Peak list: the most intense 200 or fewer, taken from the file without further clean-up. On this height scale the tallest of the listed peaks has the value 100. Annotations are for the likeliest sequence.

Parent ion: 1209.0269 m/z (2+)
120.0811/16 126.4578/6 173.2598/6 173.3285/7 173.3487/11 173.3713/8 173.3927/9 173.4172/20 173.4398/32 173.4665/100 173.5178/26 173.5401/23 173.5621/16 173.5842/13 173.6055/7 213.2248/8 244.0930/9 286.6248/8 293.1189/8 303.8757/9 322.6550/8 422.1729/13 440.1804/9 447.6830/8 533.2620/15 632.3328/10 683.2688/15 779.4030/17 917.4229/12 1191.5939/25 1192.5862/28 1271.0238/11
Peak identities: y(4) (533.2620) | y(5) (632.3328) | y(6) (779.4030) | y(9) (1191.5939) | b(2) (293.1189) | b(3) (440.1804) | b(5) (683.2688) | b(3)-H2O (422.1729) | immonium F (120.0811)
Call: (fo)-YTFNEDEGELPEWFVQEEK
How sure: doubtful, 35%
Close rivals: none in contention

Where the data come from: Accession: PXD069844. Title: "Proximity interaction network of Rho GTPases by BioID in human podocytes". Derived from Homo sapiens. The sample: material: immortalized podocytes, streptavidin pulldown; treatment: BioID bait Cdc42; genotype: wild type. Proteins were cut into peptides with trypsin. The peptides were measured on Orbitrap Fusion.